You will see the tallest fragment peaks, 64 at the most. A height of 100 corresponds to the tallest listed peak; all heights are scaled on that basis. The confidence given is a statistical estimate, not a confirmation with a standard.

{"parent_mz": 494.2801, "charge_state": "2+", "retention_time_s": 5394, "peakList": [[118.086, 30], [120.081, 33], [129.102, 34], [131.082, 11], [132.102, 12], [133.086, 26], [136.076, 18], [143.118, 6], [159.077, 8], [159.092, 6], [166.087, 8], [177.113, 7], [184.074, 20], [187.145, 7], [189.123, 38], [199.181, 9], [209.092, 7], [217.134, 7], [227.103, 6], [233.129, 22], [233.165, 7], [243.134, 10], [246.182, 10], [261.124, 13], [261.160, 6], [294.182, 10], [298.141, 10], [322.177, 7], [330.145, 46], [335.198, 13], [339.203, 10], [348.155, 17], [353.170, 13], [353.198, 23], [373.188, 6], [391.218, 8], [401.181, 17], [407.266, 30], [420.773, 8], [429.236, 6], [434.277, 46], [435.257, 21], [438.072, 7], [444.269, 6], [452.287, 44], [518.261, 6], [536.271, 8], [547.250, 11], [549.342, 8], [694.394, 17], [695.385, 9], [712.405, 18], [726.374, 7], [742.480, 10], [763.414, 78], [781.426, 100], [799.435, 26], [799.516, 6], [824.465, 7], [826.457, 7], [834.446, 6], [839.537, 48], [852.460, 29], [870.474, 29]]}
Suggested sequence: QPLLPYSAV
Confidence in the match: 99%
Mods: none; Monoisotopic mass: 986.5437 Da; Precursor error: +2.0 ppm; Share of listed intensity explained: 51%; Taxon: Homo sapiens; Observed mass: 986.546 Da
Annotation: 118.086 is y1 | 189.123 is y2 | 536.271 is y5 | 339.203 is b3 | 452.287 is b4 | 549.342 is b5 | 712.405 is b6 | 799.435 is b7 | 870.474 is b8 | 518.261 is y5-H2O | 209.092 is b2-NH3 | 322.177 is b3-NH3 | 434.277 is b4-H2O | 435.257 is b4-NH3 | 694.394 is b6-H2O | 781.426 is b7-H2O | 852.460 is b8-H2O | 131.082 is internal-SA-CO | 159.077 is internal-SA | 233.129 is internal-PY-CO | 261.124 is internal-PY | 330.145 is internal-PYS-H2O | 348.155 is internal-PYS | 136.076 is immonium Y

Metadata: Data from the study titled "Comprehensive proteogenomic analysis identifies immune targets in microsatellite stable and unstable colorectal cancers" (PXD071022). The sample was obtained from Homo sapiens. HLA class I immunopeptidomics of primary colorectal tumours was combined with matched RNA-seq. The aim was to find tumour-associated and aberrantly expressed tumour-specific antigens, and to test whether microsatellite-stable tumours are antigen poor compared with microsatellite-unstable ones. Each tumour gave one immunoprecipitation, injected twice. The sample: material: primary tumor tissue (colon); clinical group: colorectal adenocarcinoma; extract: HLA class I peptides (W6/32 immunoprecipitation). Enzyme: none (no digestion step). Instrument for these spectra: Orbitrap Ascend.